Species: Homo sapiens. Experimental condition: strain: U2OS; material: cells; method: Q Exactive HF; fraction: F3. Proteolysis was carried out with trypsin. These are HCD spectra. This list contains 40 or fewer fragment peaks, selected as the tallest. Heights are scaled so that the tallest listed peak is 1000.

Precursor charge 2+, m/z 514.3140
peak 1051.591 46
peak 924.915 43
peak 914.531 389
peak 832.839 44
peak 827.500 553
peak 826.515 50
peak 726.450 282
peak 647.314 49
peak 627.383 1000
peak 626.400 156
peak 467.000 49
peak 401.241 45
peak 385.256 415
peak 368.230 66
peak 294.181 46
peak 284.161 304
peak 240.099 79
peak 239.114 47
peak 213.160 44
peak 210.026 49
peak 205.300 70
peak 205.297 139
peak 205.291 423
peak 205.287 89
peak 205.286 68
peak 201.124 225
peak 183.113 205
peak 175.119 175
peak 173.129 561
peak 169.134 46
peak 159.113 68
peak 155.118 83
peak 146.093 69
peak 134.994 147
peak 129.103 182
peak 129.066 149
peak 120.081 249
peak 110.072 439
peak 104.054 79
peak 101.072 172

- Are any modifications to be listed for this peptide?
  Yes, namely deamidation on Q6.

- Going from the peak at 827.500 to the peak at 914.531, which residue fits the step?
  The observed gap, 87.031, agrees with the residue mass of serine (S), 87.032.

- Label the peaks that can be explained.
  175.119 y1
385.256 y3
627.383 y5
726.450 y6
827.500 y7
914.531 y8
201.124 b2
401.241 b4
368.230 y3-NH3
183.113 b2-H2O
284.161 b3-H2O
173.129 a2
213.160 int(VI)

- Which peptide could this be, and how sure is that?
  ISTVIQ(deam)PLR
Probability correct: 99%
Other candidates: none in contention

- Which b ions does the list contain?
  b2 and b4.

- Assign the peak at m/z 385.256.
  mz=385.256; ion=y3; description=the last 3 residues (PLR), charge 1+

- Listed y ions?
  y1, y3, y5, y6, y7 and y8.

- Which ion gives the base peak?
  The ion y5 gives the peak at m/z 627.383; it corresponds to the last 5 residues (IQPLR), charge 1+.